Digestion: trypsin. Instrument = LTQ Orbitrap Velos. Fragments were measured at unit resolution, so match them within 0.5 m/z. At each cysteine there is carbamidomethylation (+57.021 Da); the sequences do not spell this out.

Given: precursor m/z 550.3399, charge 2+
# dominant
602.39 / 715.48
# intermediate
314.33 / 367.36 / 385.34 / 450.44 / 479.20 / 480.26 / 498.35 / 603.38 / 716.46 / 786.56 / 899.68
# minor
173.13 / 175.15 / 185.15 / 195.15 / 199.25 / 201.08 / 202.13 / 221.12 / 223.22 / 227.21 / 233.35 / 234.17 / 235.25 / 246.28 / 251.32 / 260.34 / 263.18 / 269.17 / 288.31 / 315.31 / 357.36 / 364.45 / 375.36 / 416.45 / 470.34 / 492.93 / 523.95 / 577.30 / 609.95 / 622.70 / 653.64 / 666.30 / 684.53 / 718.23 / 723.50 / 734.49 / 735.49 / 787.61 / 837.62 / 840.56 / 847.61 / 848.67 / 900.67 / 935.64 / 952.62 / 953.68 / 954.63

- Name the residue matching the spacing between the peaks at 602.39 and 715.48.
  The peaks are 113.09 apart, matching leucine or isoleucine (L/I) with residue mass 113.08.

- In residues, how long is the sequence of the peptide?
  It contains 11 residues.

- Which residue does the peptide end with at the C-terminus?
  The residue is lysine (K).

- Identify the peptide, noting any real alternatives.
  SLLAIGEGVIK
Assignment confidence: 0.99

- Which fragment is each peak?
  602.39 y6 | 715.48 y7 | 786.56 y8 | 498.35 b5 | 450.44 y9²⁺ | 899.68 y9 | 385.34 b4 | 603.38 y6 iso1 | 314.33 b3 | 716.46 y7 iso1 | 367.36 b4-H2O | 201.08 b2 | 787.61 y8 iso1 | 900.67 y9 iso1 | 416.45 y4 | 953.68 b10 | 260.34 y2 | 173.13 a2 | 357.36 a4 | 840.56 b9 | 723.50 b8-H2O | 684.53 b7 | 954.63 b10 iso1 | 935.64 b10-H2O

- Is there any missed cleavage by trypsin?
  Count: 0.